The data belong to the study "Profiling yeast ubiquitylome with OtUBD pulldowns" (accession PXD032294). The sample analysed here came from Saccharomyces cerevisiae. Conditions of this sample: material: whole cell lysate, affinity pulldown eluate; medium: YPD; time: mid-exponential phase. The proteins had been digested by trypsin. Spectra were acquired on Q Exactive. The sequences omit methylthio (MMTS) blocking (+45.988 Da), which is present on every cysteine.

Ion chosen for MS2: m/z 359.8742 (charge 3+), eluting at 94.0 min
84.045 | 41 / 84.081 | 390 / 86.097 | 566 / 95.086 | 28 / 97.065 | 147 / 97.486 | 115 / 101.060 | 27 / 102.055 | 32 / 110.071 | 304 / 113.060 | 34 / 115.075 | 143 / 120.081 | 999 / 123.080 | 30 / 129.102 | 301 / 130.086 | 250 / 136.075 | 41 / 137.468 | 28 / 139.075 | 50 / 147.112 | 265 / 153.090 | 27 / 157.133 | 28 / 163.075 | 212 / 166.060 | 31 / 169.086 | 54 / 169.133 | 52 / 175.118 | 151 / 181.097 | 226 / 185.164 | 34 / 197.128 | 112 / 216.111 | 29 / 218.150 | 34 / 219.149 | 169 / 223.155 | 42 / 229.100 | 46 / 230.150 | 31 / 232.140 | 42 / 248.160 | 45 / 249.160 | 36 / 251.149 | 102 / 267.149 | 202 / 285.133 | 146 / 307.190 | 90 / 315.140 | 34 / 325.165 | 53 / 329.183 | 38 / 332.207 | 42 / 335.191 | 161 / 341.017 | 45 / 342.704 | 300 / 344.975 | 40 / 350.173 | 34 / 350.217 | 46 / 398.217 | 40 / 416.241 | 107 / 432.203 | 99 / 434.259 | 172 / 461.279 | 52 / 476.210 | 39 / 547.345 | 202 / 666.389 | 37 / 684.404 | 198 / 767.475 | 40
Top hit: VFFHLVSTK (99%)
Modifications: none | Chemical formula: C53H80N12O12 | Theoretical neutral mass: 1076.6019 Da | Precursor mass error: -1.0 ppm | Share of listed intensity explained: 66% | Organism: Saccharomyces cerevisiae | Neutral mass: 1076.601 Da
Fragment assignments:
147.112 y1
248.160 y2
335.191 y3
434.259 y4
547.345 y5
684.404 y6
342.704 y6²⁺
416.241 y7²⁺
129.102 y1-H2O
130.086 y1-NH3
230.150 y2-H2O
666.389 y6-H2O
219.149 a2
223.155 int. HL-CO
251.149 int. HL
285.133 int. FH
350.217 int. HLV
398.217 int. FHL
432.203 int. FFH
84.081 K-NH3 immonium
86.097 L/I immonium
110.071 H immonium
120.081 F immonium